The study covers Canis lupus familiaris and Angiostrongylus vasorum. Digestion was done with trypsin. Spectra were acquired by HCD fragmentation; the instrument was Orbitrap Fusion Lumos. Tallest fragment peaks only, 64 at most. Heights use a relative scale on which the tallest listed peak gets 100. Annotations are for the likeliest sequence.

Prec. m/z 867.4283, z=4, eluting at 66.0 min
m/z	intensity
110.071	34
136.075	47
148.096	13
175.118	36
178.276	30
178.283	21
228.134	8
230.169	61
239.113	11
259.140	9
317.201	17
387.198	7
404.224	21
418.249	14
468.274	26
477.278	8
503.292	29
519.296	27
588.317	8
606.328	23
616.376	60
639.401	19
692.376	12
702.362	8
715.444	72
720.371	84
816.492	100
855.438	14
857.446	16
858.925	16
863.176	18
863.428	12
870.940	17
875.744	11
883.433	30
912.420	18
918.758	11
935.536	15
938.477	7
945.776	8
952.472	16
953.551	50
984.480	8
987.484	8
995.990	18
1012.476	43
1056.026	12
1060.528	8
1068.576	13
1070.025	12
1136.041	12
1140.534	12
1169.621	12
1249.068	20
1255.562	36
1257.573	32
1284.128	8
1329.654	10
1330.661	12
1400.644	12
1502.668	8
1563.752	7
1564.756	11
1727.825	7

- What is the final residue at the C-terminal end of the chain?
  Arginine, symbol R.

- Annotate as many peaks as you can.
  175.118 y1 | 404.224 y3 | 503.292 y4 | 616.376 y5 | 715.444 y6 | 816.492 y7 | 953.551 y8 | 477.278 y8^2+ | 1068.576 y9 | 1169.621 y10 | 1329.654 y11 | 1563.752 y13 | 317.201 b1 | 418.249 b2 | 519.296 b3 | 606.328 b4 | 720.371 b5 | 883.433 b6 | 1012.476 b7 | 1140.534 b8 | 1255.562 b9 | 870.940 b11^2+ | 952.472 b12^2+ | 995.990 b13^2+ | 1257.573 b17^2+ | 259.140 y2-NH3 | 387.198 y3-NH3 | 935.536 y8-H2O | 468.274 y8-H2O^2+ | 1284.128 y19-NH3^2+ | 588.317 b4-H2O | 702.362 b5-H2O | 987.484 b13-NH3^2+ | 1249.068 b17-NH3^2+ | 692.376 a5 | 855.438 a6 | 984.480 a7 | 863.176 precursor-NH3^4+ | 228.134 internal VQ | 239.113 internal HT | 110.071 imm H | 136.075 imm Y | 230.169 tag ion | 863.428 precursor-NH3^4+ M+1 | 1330.661 y11 M+1 | 1564.756 y13 M+1

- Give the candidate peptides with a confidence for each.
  {"(+229.16)-STTSNYEQDQK(+229.16)YSFC(+57.02)TDHTVLVQTR": "99%"}